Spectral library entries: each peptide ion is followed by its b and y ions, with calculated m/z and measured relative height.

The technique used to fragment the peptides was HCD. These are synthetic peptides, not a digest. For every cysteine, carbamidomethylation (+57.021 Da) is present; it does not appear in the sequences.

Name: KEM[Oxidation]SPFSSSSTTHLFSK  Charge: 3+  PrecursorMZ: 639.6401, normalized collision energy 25
147.113	752	y1
234.145	887	y2
381.213	572	y3
494.297	264	y4
504.261	687	y9++
547.777	777	y10++
591.293	827	y11++
712.312	390	b13++
713.354	619	y13++
732.404	769	y6
736.333	827	b6
768.854	828	b14++
823.365	700	b7
830.388	720	y15++
833.452	862	y7
842.388	677	b15++
885.904	999	b16++
894.909	849	y16++
920.484	806	y8
1007.516	659	y9
1181.580	383	y11

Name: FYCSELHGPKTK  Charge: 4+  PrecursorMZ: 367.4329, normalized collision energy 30
147.113	868	y1
237.158	52	y4++
248.160	350	y2
265.668	60	y5++
311.139	205	b2
334.198	769	y6++
376.255	148	y3
386.197	53	y10+++
390.740	431	y7++
455.261	56	y8++
471.170	134	b3
473.308	272	y4
498.777	528	y9++
530.330	999	y5
578.793	433	y10++
667.389	384	y6
780.473	80	y7

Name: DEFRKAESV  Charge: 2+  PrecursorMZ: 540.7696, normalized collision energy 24
118.086	47	y1
205.118	357	y2
245.077	201	b2
334.161	61	y3
374.193	25	b6++
405.198	34	y4
418.735	845	y7++
438.714	629	b7++
482.230	699	b8++
483.256	999	y8++
533.293	72	y5
548.246	90	b4
676.341	114	b5
689.394	60	y6
747.378	218	b6
836.462	134	y7
876.421	355	b7
963.453	27	b8

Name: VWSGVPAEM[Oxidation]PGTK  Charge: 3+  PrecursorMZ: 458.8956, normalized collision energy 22
147.113	118	y1
286.155	664	b2
423.705	879	y8++
430.208	469	b4
529.277	999	b5
697.367	113	b7
749.350	125	y7
846.403	312	y8

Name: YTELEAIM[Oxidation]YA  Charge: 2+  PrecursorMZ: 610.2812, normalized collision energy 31
253.118	999	y2
400.154	329	y3
707.325	558	b6
820.409	303	b7

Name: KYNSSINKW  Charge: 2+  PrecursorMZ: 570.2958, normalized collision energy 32
205.097	665	y1
292.166	340	b2
333.192	619	y2
406.208	177	b3
447.235	488	y3
468.251	100	b8++
493.241	160	b4
560.319	86	y4
580.273	281	b5
647.351	296	y5
693.357	741	b6
734.383	226	y6
807.400	999	b7
848.426	612	y7
935.495	874	b8
1011.489	687	y8

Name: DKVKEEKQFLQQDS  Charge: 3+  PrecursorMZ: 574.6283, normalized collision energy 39
106.050	999	y1
221.077	472	y2
244.129	621	b2
343.198	520	b3
349.135	38	y3
429.240	37	b7++
471.293	42	b4
493.269	115	b8++
566.803	153	b9++
600.335	86	b5
623.346	71	b10++
729.378	89	b6
857.473	75	b7
985.531	52	b8

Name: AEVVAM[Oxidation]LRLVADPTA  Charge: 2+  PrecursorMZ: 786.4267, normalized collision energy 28
191.103	125	y2
201.087	492	b2
288.155	999	y3
300.155	445	b3
399.224	156	b4
403.182	198	y4
470.261	99	b5
474.219	260	y5
549.821	77	b10++
573.288	36	y6
642.853	134	b12++
686.372	53	y7
686.387	53	y13++
730.380	46	b7
741.903	210	b14++
842.473	108	y8
886.482	66	b8
999.566	180	b9
1098.634	933	b10
1102.593	125	y10
1169.671	300	b11
1173.630	121	y11
1272.698	83	y12
1284.698	631	b12

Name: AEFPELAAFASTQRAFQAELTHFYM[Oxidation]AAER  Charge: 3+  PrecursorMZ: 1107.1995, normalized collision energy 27
175.119	385	y1
201.087	944	b2
348.155	369	b3
520.735	484	y8++
571.258	169	y9++
574.251	253	b5
687.335	401	b6
692.322	261	y11++
727.840	142	y12++
756.334	240	y6
758.372	486	b7
829.409	391	b8
903.403	408	y7
976.477	296	b9
1093.526	442	y18++
1137.042	219	y19++
1140.568	353	b21++
1172.561	347	y20++
1246.095	475	y21++
1281.613	832	y22++
1282.632	999	b23++
1317.132	575	y23++
1373.674	293	y24++

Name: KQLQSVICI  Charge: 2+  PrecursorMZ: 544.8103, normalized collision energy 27
132.102	158	y1
257.161	14	b2
292.133	999	y2
293.171	4	b5++
342.706	53	b6++
370.245	55	b3
399.248	55	b7++
405.217	138	y3
479.263	45	b8++
498.303	55	b4
504.285	4	y4
585.336	57	b5
591.317	14	y5
684.404	413	b6
719.376	10	y6
797.488	857	b7
832.460	4	y7
957.519	202	b8

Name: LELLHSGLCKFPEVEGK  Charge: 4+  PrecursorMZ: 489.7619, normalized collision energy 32
147.113	84	y1
204.134	260	y2
243.134	431	b2
303.684	17	b5++
329.674	315	y6++
333.177	93	y3
356.218	54	b3
403.208	134	y7++
432.245	126	y4
432.253	126	b8++
433.569	10	b11+++
467.256	38	y8++
496.582	239	y13+++
534.277	100	y14+++
547.271	61	y9++
561.288	95	y5
571.971	315	y15+++
576.316	23	b10++
603.813	21	y10++
603.978	20	b16+++
606.361	14	b5
614.985	289	y16+++
632.324	59	y11++
649.850	18	b11++
658.341	999	y6
675.840	216	y12++
744.369	224	y13++
750.414	55	b7
762.898	16	b13++
800.911	78	y14++
805.409	178	y7
863.499	21	b8
933.504	36	y8
1023.529	16	b9
1263.640	10	y11
1350.672	10	y12

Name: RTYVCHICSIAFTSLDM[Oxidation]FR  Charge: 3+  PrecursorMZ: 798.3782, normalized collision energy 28
175.119	192	y1
409.192	306	b6++
465.734	348	b7++
545.750	434	b8++
584.250	104	y4
589.266	370	b9++
645.808	296	b10++
680.318	174	b5
681.326	999	b11++
697.334	141	y5
754.860	148	b12++
784.366	330	y6
817.377	278	b6
885.413	393	y7
930.461	171	b7
1032.482	413	y8
1103.519	420	y9
1303.635	130	y11
1463.666	137	y12

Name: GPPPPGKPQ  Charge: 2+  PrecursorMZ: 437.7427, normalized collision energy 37
147.076	497	y1
155.081	475	b2
244.129	999	y2
252.134	165	b3
263.653	69	y5++
312.179	547	y6++
349.187	78	b4
526.298	490	y5
623.351	285	y6
631.356	170	b7